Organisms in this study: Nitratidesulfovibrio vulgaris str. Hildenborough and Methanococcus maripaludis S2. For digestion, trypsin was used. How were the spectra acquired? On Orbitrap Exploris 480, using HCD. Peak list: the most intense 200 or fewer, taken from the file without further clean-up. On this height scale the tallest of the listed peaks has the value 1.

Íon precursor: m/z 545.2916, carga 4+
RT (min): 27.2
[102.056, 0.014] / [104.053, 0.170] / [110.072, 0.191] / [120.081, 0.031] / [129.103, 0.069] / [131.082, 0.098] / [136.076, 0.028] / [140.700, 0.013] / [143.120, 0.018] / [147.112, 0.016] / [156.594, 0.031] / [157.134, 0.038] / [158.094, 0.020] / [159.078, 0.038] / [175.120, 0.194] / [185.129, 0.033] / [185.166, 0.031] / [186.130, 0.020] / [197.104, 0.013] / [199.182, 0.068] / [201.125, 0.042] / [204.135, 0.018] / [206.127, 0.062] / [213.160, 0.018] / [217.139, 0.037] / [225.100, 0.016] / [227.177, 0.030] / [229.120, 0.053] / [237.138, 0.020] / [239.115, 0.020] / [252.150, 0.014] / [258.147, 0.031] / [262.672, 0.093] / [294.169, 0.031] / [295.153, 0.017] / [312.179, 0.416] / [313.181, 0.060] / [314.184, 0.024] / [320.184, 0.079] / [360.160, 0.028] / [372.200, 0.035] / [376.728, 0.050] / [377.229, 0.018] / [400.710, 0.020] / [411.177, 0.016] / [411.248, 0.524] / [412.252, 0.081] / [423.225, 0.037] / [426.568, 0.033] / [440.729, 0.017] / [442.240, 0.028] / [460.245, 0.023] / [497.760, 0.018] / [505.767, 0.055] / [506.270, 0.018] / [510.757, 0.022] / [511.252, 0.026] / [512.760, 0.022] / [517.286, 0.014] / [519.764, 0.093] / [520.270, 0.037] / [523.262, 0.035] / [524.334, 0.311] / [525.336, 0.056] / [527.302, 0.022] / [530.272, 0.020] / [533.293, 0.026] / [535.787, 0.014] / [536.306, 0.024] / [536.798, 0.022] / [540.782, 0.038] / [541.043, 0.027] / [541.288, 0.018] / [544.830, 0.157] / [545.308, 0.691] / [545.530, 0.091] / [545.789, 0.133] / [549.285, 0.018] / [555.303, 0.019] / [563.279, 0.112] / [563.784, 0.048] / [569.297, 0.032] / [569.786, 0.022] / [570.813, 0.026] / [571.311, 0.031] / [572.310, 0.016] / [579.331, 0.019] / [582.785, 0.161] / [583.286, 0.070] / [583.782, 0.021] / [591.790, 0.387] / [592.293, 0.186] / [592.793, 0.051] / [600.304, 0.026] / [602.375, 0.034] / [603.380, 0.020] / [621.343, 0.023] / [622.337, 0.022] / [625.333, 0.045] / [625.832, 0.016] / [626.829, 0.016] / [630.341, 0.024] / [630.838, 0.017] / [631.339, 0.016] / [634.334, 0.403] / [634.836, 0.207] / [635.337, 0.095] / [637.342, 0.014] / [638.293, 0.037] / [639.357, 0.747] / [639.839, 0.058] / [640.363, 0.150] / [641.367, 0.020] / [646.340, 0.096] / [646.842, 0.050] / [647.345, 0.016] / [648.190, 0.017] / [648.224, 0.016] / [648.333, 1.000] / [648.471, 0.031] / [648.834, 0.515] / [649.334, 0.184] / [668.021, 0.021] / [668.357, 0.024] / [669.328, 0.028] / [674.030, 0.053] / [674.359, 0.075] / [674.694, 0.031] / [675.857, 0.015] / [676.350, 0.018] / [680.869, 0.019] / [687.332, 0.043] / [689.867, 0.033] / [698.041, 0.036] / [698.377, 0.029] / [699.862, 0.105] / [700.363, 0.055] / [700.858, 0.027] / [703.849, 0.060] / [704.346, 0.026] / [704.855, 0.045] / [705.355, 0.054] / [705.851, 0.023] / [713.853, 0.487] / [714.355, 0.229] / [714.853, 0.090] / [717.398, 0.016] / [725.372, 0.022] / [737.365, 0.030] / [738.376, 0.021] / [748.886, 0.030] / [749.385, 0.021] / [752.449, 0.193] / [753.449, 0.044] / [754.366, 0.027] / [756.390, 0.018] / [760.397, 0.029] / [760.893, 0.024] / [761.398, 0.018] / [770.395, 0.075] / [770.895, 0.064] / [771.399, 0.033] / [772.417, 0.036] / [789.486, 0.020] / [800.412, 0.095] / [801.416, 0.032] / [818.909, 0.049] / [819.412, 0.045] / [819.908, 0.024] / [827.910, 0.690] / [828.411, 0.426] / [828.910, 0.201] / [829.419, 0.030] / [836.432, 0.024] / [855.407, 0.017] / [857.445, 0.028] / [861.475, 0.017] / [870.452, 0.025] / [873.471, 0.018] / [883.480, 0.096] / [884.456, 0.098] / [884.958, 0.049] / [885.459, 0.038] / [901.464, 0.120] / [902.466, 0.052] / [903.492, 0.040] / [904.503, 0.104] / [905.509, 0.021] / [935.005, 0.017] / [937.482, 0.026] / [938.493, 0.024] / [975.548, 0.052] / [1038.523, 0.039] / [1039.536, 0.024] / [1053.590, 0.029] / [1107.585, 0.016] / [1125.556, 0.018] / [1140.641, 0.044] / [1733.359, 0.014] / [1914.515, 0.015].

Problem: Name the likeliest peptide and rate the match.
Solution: {"SAGRPMSLTHSGLMLDLVHR": 0.99}

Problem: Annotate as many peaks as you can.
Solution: 104.053 M immonium | 110.072 H immonium | 131.082 a2 | 156.594 y2(2+) | 158.094 y1-NH3 | 159.078 b2 | 175.120 y1 | 185.166 int(LV-CO) | 197.104 int(HS-CO) | 201.125 int(SL) | 206.127 y3(2+) | 213.160 int(LV) | 225.100 int(HS) | 229.120 int(LD) | 239.115 int(TH) | 258.147 int(SGL) | 262.672 y4(2+) | 294.169 y2-H2O | 295.153 y2-NH3 | 312.179 y2 | 313.181 y2 M+1 | 314.184 y2 M+2 | 320.184 y5(2+) | 360.160 int(MLD) | 372.200 b4 | 376.728 y6(2+) | 377.229 y6(2+) M+1 | 400.710 b8(2+) | 411.248 y3 | 412.252 y3 M+1 | 426.568 y11(3+) | 442.240 y7(2+) | 460.245 y12(3+) | 510.757 b10-H2O(2+) | 511.252 b10-NH3(2+) | 519.764 b10(2+) | 520.270 b10(2+) M+1 | 524.334 y4 | 525.336 y4 M+1 | 527.302 y9(2+) | 540.782 precursor-H2O(4+) | 541.043 precursor-NH3(4+) | 563.279 b11(2+) | 563.784 b11(2+) M+1 | 570.813 y10(2+) | 571.311 y10(2+) M+1 | 582.785 b12-H2O(2+) | 583.286 b12-H2O(2+) M+1 | 591.790 b12(2+) | 592.293 b12(2+) M+1 | 592.793 b12(2+) M+2 | 600.304 b6 | 621.343 y5-H2O | 622.337 y5-NH3 | 630.341 y11-H2O(2+) | 630.838 y11-H2O(2+) M+1 | 631.339 y11-H2O(2+) M+2 | 639.357 y5 | 640.363 y5 M+1 | 641.367 y5 M+2 | 648.333 b13(2+) | 648.834 b13(2+) M+1 | 649.334 b13(2+) M+2 | 669.328 b7-H2O | 674.030 y18(3+) | 674.359 y18(3+) M+1 | 674.694 y18(3+) M+2 | 680.869 y12-H2O(2+) | 687.332 b7 | 689.867 y12(2+) | 713.853 b14(2+) | 714.355 b14(2+) M+1 | 714.853 b14(2+) M+2 | 752.449 y6 | 753.449 y6 M+1 | 770.395 b15(2+) | 770.895 b15(2+) M+1 | 771.399 b15(2+) M+2 | 772.417 a8 | 800.412 b8 | 801.416 b8 M+1 | 818.909 b16-H2O(2+) | 819.412 b16-H2O(2+) M+1 | 819.908 b16-H2O(2+) M+2 | 827.910 b16(2+) | 828.411 b16(2+) M+1 | 828.910 b16(2+) M+2 | 829.419 b16(2+) M+3 | 873.471 a9 | 883.480 y7 | 884.456 b17(2+) | 884.958 b17(2+) M+1 | 885.459 b17(2+) M+2 | 901.464 b9 | 902.466 b9 M+1 | 1038.523 b10 | 1053.590 y9 | 1125.556 b11 | 1140.641 y10
Another precursor seems to contribute: ILDPEKTVVDFNSR, 3+, precursor 544.96. Ions: 227.177 b2 | 523.262 y4 | 638.293 y5 | 737.365 y6 | 836.432 y7 | 937.482 y8